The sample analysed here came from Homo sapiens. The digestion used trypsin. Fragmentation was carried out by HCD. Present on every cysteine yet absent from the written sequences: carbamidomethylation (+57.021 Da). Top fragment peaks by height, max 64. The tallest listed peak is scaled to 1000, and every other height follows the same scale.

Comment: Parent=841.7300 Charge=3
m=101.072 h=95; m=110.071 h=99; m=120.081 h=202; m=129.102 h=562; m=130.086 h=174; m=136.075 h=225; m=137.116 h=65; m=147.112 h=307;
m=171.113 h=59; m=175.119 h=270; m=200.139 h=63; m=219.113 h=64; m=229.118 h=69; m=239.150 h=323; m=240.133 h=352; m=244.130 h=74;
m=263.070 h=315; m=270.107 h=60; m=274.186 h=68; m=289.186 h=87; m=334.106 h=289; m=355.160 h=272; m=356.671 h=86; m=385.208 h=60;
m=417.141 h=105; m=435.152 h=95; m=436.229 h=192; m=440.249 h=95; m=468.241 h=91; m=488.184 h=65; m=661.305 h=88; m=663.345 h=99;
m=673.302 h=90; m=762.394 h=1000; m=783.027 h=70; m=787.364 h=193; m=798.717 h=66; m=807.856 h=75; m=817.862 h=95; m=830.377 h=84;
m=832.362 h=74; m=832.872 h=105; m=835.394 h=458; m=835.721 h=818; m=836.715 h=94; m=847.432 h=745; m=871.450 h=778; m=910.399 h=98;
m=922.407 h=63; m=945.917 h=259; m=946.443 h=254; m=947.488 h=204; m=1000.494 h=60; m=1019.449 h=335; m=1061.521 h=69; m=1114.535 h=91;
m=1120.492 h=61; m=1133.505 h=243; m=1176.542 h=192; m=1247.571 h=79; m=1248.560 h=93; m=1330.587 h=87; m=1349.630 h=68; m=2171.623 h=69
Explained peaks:
| m/z | ion |
|---|---|
| 101.072 | a1 |
| 120.081 | b2-H2O 2+ |
| 129.102 | y1-H2O |
| 130.086 | y1-NH3 |
| 147.112 | y1 |
| 200.139 | y2-H2O |
| 219.113 | internal FA |
| 229.118 | internal DI |
| 239.150 | b2-H2O |
| 240.133 | b2-NH3 |
| 244.130 | internal KD |
| 289.186 | y3 |
| 355.160 | b3-NH3 |
| 436.229 | y8 2+ |
| 468.241 | b4-NH3 |
| 661.305 | y6 |
| 787.364 | y14 2+ |
| 817.862 | b14-NH3 2+ |
| 835.394 | prec-H2O 3+ |
| 835.721 | prec-NH3 3+ |
| 871.450 | y8 |
| 910.399 | y16 2+ |
| 945.917 | y17 2+ |
| 1000.494 | y9 |
| 1019.449 | y18 2+ |
| 1114.535 | y10 |
| 1133.505 | y20 2+ |
| 1330.587 | y12 |
Proposed peptide: QKDIFAMDDKSENEPIENEAAK selected as M+1
Match probability: 90%
Other contenders: none
Calculated monoisotopic mass: 2521.1642 Da
Backbone bonds with an ion: 12 of 21
Source protein: Succinate--CoA ligase [GDP-forming] subunit beta, mitochondrial (SUCLG2, Q96I99)
Protein positions: 270-291
Organism: Homo sapiens
Measured neutral mass: 2522.168 Da (M+1 peak)